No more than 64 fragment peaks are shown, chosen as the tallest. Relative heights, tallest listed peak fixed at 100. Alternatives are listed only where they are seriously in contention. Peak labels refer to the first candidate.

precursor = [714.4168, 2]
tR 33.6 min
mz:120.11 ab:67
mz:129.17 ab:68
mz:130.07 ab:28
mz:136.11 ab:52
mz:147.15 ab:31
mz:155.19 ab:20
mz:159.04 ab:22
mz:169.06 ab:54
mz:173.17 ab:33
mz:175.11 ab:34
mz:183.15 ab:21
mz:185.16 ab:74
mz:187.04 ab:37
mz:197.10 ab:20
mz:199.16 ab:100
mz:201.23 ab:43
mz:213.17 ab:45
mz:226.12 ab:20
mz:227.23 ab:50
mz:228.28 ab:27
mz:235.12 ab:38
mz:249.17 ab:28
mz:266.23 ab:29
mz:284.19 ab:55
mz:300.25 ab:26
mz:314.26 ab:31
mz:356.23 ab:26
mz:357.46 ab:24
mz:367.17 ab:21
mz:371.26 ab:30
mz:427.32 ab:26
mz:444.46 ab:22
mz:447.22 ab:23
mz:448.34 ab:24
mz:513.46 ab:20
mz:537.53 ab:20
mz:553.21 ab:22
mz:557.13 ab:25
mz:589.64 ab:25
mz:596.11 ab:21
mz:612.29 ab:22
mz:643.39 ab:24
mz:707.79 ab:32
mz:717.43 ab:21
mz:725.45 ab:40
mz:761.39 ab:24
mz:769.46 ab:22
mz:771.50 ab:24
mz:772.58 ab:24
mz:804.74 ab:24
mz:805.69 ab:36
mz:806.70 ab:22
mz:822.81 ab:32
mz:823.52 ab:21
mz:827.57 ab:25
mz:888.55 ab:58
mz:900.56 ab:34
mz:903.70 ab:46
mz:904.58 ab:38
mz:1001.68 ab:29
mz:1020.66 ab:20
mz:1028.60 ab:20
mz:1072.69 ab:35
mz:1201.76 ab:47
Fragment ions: y1 147.15, y2 284.19, y5 612.29, y6 725.45, y7 888.55, y8 1001.68, y9 1072.69, y10 1201.76, b2 227.23, b3 356.23, b4 427.32, y1-H2O 129.17, y2-H2O 266.23, a2 199.16, immonium Y 136.11
Top candidate: IIEALYLNTLHK
Chance of being right: 99%
Modified residues: none; Calculated mass: 1426.8184 Da; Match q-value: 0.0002; Source protein: NH(3)-dependent NAD(+) synthetase (nadE, P57271); Location: 250-261; Residues whose order the peaks leave open: N8-L10

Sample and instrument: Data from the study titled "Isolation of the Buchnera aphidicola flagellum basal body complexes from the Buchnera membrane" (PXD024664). Sample origin: Buchnera aphidicola str. APS (Acyrthosiphon pisum). Experimental condition: strain: APS (symbiont of Acyrthosiphon pisum); material: Buchnera cells isolated from pea aphids; host: Acyrthosiphon pisum line LSR1, 4th instar. Proteolysis: trypsin. Data acquired on Orbitrap Fusion. The fragment scans are low resolution (about ±0.5 m/z).